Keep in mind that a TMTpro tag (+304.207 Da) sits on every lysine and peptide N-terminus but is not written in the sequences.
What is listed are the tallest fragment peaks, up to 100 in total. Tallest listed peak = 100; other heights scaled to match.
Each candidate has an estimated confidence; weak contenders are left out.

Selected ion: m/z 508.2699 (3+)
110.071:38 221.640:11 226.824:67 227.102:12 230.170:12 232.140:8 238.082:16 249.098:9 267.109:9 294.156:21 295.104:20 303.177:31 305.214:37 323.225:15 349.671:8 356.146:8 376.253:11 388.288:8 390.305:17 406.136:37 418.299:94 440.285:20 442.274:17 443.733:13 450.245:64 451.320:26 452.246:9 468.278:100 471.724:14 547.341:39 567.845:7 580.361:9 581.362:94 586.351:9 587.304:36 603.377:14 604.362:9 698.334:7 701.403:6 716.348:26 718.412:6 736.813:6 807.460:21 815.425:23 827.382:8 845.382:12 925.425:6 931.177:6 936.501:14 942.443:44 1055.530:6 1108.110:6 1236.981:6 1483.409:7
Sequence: YLPEEHFAGR (confident)
PTMs: only the fixed ones
Chemical formula: C64[13C]7H104N16[15N]2O19
Calculated mass: 1521.7901 Da
Precursor mass error: -1.4 ppm
Peak assignments:
m/z 110.07: H immonium
m/z 227.10: int. PE
m/z 232.14: y2
m/z 249.10: int. EH-H2O
m/z 267.11: int. EH
m/z 294.16: y5^2+
m/z 303.18: y3
m/z 305.21: intact tag
m/z 349.67: y6-H2O^2+
m/z 356.15: int. PEE
m/z 440.29: a1
m/z 450.25: y4
m/z 468.28: b1
m/z 471.72: y8^2+
m/z 581.36: b2
m/z 587.30: y5
m/z 698.33: y6-H2O
m/z 716.35: y6
m/z 807.46: b4
m/z 827.38: y7-H2O
m/z 845.38: y7
m/z 936.50: b5
m/z 942.44: y8
m/z 1055.53: y9

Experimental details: Protease: trypsin. Run on Orbitrap Fusion Lumos.